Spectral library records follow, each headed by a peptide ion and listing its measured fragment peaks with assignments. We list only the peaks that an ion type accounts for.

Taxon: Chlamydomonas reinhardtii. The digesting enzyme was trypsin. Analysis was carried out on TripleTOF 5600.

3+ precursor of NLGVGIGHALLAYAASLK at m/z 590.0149
130.090 7 [y1-NH3]; 200.145 42 [a2]; 228.139 34 [b2]; 285.158 15 [b3]; 347.232 10 [y3]; 379.210 6 [int IGHA]; 384.229 7 [b4]; 579.352 8 [y11^2];
652.369 15 [y6]; 723.398 9 [y7]; 770.962 100 [y16^2]; 818.485 10 [y8-H2O]; 836.500 15 [y8]; 949.575 23 [y9]; 1020.629 23 [y10]; 1157.670 10 [y11];
1214.675 9 [y12]; 1384.822 40 [y14]; 1522.894 8 [y16-H2O]; 1654.004 7 [y17]
Match confidence: 0.99

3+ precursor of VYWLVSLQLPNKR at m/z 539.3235
136.078 38 [imm. Y]; 159.096 35 [imm. W]; 235.146 49 [a2]; 263.139 19 [b2]; 272.177 24 [int WL-CO]; 300.173 22 [int WL]; 478.297 38 [y8^2]; 497.296 14 [y4-NH3];
514.313 42 [y4]; 584.370 37 [y10^2]; 627.393 26 [y5]; 677.416 100 [y11^2]; 738.433 9 [y6-NH3]; 755.444 10 [y6]; 758.949 19 [y12^2]; 868.553 16 [y7];
938.548 17 [y8-NH3]; 955.580 49 [y8]; 1054.636 23 [y9]; 1167.738 10 [y10]
Match confidence: 0.99

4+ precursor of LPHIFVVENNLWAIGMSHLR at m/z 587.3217
159.096 14 [imm. W]; 258.126 19 [int WA]; 348.210 22 [b3]; 425.265 13 [y3]; 461.300 13 [b4]; 495.279 17 [y4-NH3]; 497.293 11 [int HIFV]; 512.305 27 [y4];
535.794 30 [y9^2]; 608.362 20 [b5]; 643.347 13 [y5]; 679.432 10 [a6]; 700.364 100 [y6]; 707.435 54 [b6]; 806.494 23 [b7]; 813.430 32 [y7];
884.482 66 [y8]; 1053.516 10 [y9-NH3]; 1070.566 27 [y9]; 1146.622 10 [b10-NH3]; 1163.612 11 [b10]; 1523.772 17 [y13-NH3]; 1540.801 12 [y13]
Match confidence: 0.99